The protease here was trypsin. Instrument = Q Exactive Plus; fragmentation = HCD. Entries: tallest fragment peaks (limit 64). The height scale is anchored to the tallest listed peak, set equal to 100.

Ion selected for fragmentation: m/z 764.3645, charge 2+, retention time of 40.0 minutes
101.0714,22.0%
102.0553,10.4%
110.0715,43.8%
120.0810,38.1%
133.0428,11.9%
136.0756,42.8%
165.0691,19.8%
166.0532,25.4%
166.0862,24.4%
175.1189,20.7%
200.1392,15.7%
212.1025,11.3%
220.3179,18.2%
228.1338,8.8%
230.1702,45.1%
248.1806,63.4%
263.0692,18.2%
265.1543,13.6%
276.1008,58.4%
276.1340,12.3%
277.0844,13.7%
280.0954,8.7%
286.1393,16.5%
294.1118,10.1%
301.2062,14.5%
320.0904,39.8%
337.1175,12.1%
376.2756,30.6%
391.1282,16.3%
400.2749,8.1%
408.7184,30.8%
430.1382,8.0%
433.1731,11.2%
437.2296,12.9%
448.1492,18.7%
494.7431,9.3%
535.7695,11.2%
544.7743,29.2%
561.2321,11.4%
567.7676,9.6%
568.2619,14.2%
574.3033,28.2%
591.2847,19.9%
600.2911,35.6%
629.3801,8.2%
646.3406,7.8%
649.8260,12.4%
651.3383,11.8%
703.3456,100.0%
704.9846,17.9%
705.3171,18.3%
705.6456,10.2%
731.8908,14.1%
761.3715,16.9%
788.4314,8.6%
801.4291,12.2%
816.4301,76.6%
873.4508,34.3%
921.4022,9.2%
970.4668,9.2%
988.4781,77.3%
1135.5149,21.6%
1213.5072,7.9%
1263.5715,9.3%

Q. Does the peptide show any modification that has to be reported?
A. Yes. On the peptide: a TMT 6/10/11-plex tag on the N-terminus and oxidation on M9.

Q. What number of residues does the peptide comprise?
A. 12 residues in total.

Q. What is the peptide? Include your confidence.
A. (tmt)-ASGEELGDM(ox)QVF
Est. probability: 99%
Lower-ranked matches: none found

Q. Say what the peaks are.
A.
  101.0714 Q immonium
  102.0553 E immonium
  120.0810 F immonium
  166.0862 y1
  230.1702 whole tag
  265.1543 y2
  286.1393 internal LGD
  301.2062 b1
  320.0904 internal GDM(ox)
  391.1282 internal DM(ox)Q
  433.1731 internal LGDM(ox)
  448.1492 internal GDM(ox)Q
  574.3033 b4
  703.3456 b5
  788.4314 a6
  816.4301 b6
  873.4508 b7
  970.4668 b8-H2O
  988.4781 b8
  1135.5149 b9
  1263.5715 b10

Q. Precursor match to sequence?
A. Referenced to the computed m/z of 764.3636, the error is +1.2 ppm.